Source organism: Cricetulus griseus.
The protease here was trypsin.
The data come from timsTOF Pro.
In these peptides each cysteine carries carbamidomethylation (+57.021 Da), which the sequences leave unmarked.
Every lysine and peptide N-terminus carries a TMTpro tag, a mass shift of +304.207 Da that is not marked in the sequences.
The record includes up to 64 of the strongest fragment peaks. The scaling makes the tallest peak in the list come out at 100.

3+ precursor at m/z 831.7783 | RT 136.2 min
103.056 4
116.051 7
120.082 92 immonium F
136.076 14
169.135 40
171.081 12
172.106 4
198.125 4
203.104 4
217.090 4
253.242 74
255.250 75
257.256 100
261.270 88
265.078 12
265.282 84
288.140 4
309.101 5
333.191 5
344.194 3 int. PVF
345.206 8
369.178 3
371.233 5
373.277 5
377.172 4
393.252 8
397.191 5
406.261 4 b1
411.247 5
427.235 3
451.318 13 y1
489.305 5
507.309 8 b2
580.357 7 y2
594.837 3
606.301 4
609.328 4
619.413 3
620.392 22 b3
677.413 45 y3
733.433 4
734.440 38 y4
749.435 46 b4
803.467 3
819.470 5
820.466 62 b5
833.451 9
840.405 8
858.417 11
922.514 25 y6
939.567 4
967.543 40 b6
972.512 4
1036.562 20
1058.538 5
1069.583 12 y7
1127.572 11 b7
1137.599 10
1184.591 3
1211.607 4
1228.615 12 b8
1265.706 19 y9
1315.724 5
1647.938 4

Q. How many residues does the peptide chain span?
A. The peptide has 17 residues.

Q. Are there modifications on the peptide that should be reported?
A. The answer is no.

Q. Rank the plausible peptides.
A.
1. TTLEAFCTPVFTSGPEK 99%

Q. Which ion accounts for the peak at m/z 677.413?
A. Peak at m/z 677.413, assigned y3: the last 3 residues (PEK), charge 1+.